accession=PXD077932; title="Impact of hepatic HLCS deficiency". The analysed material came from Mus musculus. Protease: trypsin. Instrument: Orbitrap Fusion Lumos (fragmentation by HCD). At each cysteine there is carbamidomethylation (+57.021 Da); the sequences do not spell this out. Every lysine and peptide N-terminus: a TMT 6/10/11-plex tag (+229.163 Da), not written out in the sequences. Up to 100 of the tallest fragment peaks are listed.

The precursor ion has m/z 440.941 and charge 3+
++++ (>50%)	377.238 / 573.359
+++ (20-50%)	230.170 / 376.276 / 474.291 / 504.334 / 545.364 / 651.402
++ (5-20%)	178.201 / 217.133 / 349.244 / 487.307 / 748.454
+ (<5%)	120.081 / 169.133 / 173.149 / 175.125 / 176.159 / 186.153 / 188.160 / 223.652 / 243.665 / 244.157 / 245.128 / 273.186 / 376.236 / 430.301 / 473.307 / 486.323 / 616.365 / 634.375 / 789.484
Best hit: FPVPFQK
Confidence: almost certain
Next best: none
Modifications: only the fixed ones
Share of listed intensity explained: 93%
Bonds covered: 6 of 6
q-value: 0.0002
Neutral mass: 1319.801 Da
Assignments:
376.276: y1
504.334: y2
651.402: y3
748.454: y4
377.238: b1
474.291: b2
573.359: b3
486.323: y2-H2O
487.307: y2-NH3
244.157: y2-NH3^2+
634.375: y3-NH3
349.244: a1
545.364: a3
217.133: internal-PF-CO
245.128: internal-PF
120.081: F immonium
230.170: whole tag